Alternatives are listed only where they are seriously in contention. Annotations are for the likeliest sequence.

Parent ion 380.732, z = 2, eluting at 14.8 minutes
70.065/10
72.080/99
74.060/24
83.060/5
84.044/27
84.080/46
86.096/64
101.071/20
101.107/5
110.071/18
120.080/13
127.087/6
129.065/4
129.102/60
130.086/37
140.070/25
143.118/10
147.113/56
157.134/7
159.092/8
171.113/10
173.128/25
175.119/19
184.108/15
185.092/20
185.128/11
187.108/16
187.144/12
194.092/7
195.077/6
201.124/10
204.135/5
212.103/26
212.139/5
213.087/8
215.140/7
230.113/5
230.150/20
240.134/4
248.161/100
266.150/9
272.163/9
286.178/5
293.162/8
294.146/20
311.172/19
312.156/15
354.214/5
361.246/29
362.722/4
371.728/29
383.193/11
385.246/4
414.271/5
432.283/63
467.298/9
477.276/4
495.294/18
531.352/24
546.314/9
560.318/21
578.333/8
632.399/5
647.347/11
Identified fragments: 147.113 = y1 +K; 248.161 = y2 +T; 361.246 = y3 +I; 432.283 = y4 +A; 531.352 = y5 +V; 632.399 = y6 +T; 230.113 = b2 +QT; 129.102 = y1-H2O; 130.086 = y1-NH3; 230.150 = y2-H2O; 414.271 = y4-H2O; 212.103 = b2-H2O; 213.087 = b2-NH3; 311.172 = b3-H2O; 312.156 = b3-NH3; 383.193 = b4-NH3; 495.294 = b5-H2O; 101.071 = a1; 371.728 = p-H2O²⁺; 143.118 = VA-CO internal; 157.134 = AI-CO internal; 171.113 = VA internal; 173.128 = TV-CO internal; 185.128 = AI internal; 187.144 = IT-CO internal; 201.124 = TV internal; 215.140 = IT internal; 272.163 = TVA internal; 286.178 = AIT internal; 385.246 = TVAI internal; 72.080 = imm. V; 74.060 = imm. T; 84.044 = imm. Q-NH3; 84.080 = imm. K-NH3; 86.096 = imm. L/I; 101.107 = imm. K
Suggested sequence: QTVAITK
Probability: 99%
Molecular formula: C33H61N9O11
Calculated monoisotopic mass: 759.4491 Da
Matched intensity: 76%
Cleavages seen: 6 of 6
Neutral mass: 759.449 Da
Stretches of unproven order: none

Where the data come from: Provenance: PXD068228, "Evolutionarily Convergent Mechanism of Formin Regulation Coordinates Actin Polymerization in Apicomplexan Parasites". Species: Toxoplasma gondii ME49. Sample conditions: strain: ME49; extract: in-gel tryptic digest. Cleaved with trypsin. The peptides were measured on Orbitrap Eclipse.